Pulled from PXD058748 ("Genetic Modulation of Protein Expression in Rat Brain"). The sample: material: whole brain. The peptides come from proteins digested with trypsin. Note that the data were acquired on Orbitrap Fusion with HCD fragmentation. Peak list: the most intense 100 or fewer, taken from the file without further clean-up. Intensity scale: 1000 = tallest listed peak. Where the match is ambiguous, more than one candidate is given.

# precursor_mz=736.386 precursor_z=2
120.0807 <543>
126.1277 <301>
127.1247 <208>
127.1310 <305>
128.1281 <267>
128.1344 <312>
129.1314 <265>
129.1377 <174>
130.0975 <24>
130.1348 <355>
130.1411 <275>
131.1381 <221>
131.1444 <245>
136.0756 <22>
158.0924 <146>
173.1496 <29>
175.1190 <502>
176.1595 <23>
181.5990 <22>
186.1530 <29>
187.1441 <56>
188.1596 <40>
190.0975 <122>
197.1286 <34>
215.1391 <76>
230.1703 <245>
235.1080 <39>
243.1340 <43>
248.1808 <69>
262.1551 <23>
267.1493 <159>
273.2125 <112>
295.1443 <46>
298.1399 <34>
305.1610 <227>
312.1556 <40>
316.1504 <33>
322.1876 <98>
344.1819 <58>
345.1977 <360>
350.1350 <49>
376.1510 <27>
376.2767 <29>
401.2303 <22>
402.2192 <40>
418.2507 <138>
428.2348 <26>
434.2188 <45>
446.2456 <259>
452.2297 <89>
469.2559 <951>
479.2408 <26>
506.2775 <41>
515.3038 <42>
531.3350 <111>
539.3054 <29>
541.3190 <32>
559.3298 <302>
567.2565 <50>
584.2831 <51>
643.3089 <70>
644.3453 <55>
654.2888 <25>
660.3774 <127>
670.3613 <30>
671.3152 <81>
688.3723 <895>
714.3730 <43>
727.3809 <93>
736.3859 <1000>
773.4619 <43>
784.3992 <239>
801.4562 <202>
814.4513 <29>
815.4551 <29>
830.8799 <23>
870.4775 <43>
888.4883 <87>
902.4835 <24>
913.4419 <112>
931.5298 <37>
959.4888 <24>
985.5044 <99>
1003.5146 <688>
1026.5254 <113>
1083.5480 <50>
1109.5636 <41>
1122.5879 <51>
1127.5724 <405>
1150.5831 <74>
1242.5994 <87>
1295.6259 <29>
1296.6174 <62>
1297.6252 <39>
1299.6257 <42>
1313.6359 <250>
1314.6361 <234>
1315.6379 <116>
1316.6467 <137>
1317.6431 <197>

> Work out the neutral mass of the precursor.
1470.757 Da. Working: subtract the proton mass 1.00728 from the m/z, then multiply by 2.

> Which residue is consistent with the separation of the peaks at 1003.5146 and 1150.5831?
The step is 147.0685; phenylalanine (F) has residue mass 147.0684 and matches it.

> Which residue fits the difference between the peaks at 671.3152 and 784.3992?
Between the peaks lies a gap of 113.0840, matching leucine or isoleucine (L/I), for which the residue mass is 113.0841.

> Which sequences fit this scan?
[TMT6plex]-DTLEISDFFR 99%

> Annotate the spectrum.
120.0807 (imm(F)) | 126.1277 (tag reporter) | 127.1247 (tag reporter) | 127.1310 (tag reporter) | 128.1281 (tag reporter) | 128.1344 (tag reporter) | 129.1314 (tag reporter) | 129.1377 (tag reporter) | 130.1348 (tag reporter) | 130.1411 (tag reporter) | 131.1381 (tag reporter) | 131.1444 (tag reporter) | 158.0924 (y1-NH3) | 175.1190 (y1) | 187.1441 (int TL-CO) | 197.1286 (int TL-H2O) | 215.1391 (int TL) | 230.1703 (whole tag) | 243.1340 (int LE) | 267.1493 (int FF-CO) | 295.1443 (int FF) | 298.1399 (int ISD-H2O) | 305.1610 (y2-NH3) | 316.1504 (int ISD) | 322.1876 (y2) | 344.1819 (int TLE) | 345.1977 (b1) | 350.1350 (int SDF) | 418.2507 (a2) | 428.2348 (b2-H2O) | 446.2456 (b2) | 452.2297 (y3-NH3) | 469.2559 (y3) | 531.3350 (a3) | 541.3190 (b3-H2O) | 559.3298 (b3) | 567.2565 (y4-NH3) | 584.2831 (y4) | 654.2888 (y5-NH3) | 660.3774 (a4) | 670.3613 (b4-H2O) | 671.3152 (y5) | 688.3723 (b4) | 727.3809 (parent-H2O(2+)) | 736.3859 (parent(2+)) | 773.4619 (a5) | 784.3992 (y6) | 801.4562 (b5) | 870.4775 (b6-H2O) | 888.4883 (b6) | 913.4419 (y7) | 985.5044 (b7-H2O) | 1003.5146 (b7) | 1026.5254 (y8) | 1109.5636 (y9-H2O) | 1122.5879 (a8) | 1127.5724 (y9) | 1150.5831 (b8)

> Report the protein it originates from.
Inositol-trisphosphate 3-kinase A (Itpka, P17105), residues 380 to 389.

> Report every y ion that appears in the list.
y1, y2, y3, y4, y5, y6, y7, y8 and y9.